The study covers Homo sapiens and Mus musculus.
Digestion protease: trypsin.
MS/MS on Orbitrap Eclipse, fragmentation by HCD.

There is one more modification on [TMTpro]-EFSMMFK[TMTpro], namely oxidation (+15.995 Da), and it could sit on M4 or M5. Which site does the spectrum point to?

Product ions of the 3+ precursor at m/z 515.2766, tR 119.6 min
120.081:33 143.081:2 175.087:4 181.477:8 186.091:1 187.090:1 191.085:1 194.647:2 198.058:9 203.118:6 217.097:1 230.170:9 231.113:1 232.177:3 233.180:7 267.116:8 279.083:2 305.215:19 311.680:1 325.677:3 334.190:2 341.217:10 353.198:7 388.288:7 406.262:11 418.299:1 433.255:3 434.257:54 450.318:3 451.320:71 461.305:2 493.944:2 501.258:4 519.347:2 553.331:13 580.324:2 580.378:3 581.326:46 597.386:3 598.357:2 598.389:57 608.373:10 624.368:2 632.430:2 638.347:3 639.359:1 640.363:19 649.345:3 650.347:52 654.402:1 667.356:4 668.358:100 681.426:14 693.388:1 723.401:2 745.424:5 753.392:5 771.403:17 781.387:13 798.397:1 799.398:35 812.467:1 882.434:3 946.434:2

Evidence: y3 at 745.424 and b4 at 799.398. Fits M5. Does not fit M4. The modification resides on M5; written in full, [TMTpro]-EFSMM[Oxidation]FK[TMTpro].

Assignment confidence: 99%
Peak assignments:
- 668.358: b3
- 451.320: y1
- 598.389: y2
- 434.257: b1
- 650.347: b3-H2O
- 581.326: b2
- 799.398: b4
- 120.081: imm. F
- 640.363: a3
- 305.215: whole tag
- 771.403: a4
- 681.426: y3-CH4SO
- 553.331: a2
- 781.387: b4-H2O
- 406.262: a1
- 745.424: y3
- 580.378: y2-H2O
- 882.434: b5-CH4SO
- 946.434: b5
- 279.083: internal MM[Oxidation]
- 493.944: precursor-CH4SO 3+
- 812.467: y4-CH4SO